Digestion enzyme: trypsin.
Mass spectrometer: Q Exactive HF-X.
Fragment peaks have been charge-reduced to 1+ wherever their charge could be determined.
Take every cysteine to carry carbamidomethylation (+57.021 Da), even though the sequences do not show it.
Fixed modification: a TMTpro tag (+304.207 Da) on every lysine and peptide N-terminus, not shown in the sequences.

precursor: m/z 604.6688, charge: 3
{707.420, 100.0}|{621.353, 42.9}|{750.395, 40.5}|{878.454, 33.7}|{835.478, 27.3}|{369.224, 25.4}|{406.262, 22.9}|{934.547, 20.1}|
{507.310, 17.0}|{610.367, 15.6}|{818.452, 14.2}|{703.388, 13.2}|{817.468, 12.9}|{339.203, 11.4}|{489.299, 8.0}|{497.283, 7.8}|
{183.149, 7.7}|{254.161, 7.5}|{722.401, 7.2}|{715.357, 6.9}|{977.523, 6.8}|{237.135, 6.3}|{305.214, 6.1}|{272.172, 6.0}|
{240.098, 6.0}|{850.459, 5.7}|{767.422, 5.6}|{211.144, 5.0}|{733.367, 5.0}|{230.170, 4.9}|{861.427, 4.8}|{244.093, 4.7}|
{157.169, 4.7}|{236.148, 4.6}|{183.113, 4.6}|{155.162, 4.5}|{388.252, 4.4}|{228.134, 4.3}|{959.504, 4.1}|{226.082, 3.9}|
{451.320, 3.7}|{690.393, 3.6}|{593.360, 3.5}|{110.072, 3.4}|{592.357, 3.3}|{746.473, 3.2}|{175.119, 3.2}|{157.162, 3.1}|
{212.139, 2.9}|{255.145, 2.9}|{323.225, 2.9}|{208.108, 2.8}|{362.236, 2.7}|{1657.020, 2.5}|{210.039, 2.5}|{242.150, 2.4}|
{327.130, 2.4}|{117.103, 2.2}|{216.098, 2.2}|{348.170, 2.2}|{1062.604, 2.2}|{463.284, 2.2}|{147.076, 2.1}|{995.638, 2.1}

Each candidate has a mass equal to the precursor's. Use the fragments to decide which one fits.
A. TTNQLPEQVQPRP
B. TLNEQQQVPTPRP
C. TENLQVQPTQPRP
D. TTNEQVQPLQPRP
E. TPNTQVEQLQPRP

It is D, TTNEQVQPLQPRP.

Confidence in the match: 0.99
Labelled peaks:
| m/z | ion |
|---|---|
| 183.149 | int PL-CO |
| 211.144 | int PL |
| 216.098 | int TN |
| 226.082 | int NE-H2O |
| 228.134 | int QV |
| 242.150 | int LQ |
| 244.093 | int NE |
| 254.161 | y2-H2O |
| 255.145 | y2-NH3 |
| 272.172 | y2 |
| 305.214 | intact tag |
| 339.203 | int QPL |
| 369.224 | y3 |
| 406.262 | b1 |
| 489.299 | b2-H2O |
| 497.283 | y4 |
| 507.310 | b2 |
| 592.357 | int PLQPR |
| 593.360 | a3 |
| 610.367 | y5 |
| 621.353 | b3 |
| 690.393 | y6-NH3 |
| 707.420 | y6 |
| 722.401 | a4 |
| 733.367 | b4-NH3 |
| 750.395 | b4 |
| 818.452 | y7-NH3 |
| 835.478 | y7 |
| 850.459 | a5 |
| 861.427 | b5-NH3 |
| 878.454 | b5 |
| 934.547 | y8 |
| 959.504 | b6-H2O |
| 977.523 | b6 |
| 1062.604 | y9 |